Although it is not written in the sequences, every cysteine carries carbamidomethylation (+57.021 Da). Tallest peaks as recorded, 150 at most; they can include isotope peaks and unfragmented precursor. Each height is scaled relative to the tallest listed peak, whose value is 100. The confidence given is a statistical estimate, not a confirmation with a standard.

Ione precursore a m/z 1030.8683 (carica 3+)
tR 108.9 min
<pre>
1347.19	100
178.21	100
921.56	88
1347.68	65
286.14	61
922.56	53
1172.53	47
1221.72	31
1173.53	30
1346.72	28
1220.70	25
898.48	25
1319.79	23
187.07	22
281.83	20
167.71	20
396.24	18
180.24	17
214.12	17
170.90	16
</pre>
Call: GEVLPEEITEESLEESVGK[GG]PLYLIFR (toss-up)
Peak annotations:
- y7, 921.56
- b3, 286.14
- y7 M+1, 922.56
- y22²⁺, 1346.72
- y9, 1220.70
- y10, 1319.79
- b2, 187.07

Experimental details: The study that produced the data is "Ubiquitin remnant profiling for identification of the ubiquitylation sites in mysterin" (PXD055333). The analysed material came from Homo sapiens. Sample conditions: strain: HEK293T; material: cells; genotype: mysterin RZ finger mutant (H4509A) overexpression; extract: K-ε-GG ubiquitin remnant peptide enrichment. Proteolysis was carried out with trypsin. Instrument used: Orbitrap Fusion Lumos. Fragmentation used: HCD.